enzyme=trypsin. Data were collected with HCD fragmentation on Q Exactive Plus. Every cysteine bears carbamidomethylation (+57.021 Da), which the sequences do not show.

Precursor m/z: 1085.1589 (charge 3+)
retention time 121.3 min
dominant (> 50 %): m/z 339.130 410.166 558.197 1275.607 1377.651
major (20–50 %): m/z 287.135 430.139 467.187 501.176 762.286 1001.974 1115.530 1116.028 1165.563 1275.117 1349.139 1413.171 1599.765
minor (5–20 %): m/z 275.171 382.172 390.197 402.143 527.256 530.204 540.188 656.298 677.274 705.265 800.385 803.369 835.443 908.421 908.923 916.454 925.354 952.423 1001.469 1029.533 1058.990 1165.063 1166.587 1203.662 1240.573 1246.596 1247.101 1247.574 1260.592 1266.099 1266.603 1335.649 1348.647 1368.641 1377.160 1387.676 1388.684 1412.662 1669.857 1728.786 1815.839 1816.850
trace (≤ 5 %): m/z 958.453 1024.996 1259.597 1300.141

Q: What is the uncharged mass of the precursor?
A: The m/z less the proton mass (1.00728), all multiplied by 3, is 3252.455 Da.

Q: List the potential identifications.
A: [Gln->pyro-Glu]-QTGCAGFGYVLDSVSEPDKDDLLFEHDGAK (confident, 99%)

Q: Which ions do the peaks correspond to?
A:
- 275.171: y3
- 390.197: y4
- 402.143: a4
- 430.139: b4
- 501.176: b5
- 527.256: y5
- 530.204: a6
- 540.188: b6-H2O
- 558.197: b6
- 656.298: y6
- 677.274: a7
- 705.265: b7
- 762.286: b8
- 800.385: y14 2+
- 803.369: y7
- 908.421: y16 2+
- 908.923: y16 2+ isotope
- 916.454: y8
- 925.354: b9
- 1001.469: y18 2+
- 1001.974: y18 2+ isotope
- 1029.533: y9
- 1058.990: y19 2+
- 1115.530: y20 2+
- 1116.028: y20 2+ isotope
- 1165.063: y21 2+
- 1165.563: y21 2+ isotope
- 1246.596: y22 2+
- 1247.101: y22 2+ isotope
- 1259.597: y11
- 1260.592: y11 isotope
- 1266.099: y23-H2O 2+
- 1266.603: y23-NH3 2+
- 1275.117: y23 2+
- 1348.647: y24 2+
- 1349.139: y24 2+ isotope
- 1368.641: y25-NH3 2+
- 1377.160: y25 2+
- 1387.676: y12
- 1388.684: y12 isotope
- 1412.662: y26 2+
- 1599.765: y14
- 1728.786: y15
- 1815.839: y16
- 1816.850: y16 isotope

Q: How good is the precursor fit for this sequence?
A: The computed m/z is 1085.1592; the error is therefore -0.3 ppm.

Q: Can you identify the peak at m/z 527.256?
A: m/z 527.256 = y5; the last 5 residues (HDGAK), charge 1+.

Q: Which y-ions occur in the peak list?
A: y3, y4, y5, y6, y7, y8, y9, y11, y12, y14, y15, y16, y18, y19, y20, y21, y22, y23, y24, y25 and y26.

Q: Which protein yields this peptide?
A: Iron-sulfur cluster assembly protein SufA (sufA, P77667, Escherichia coli), residues 47 to 76.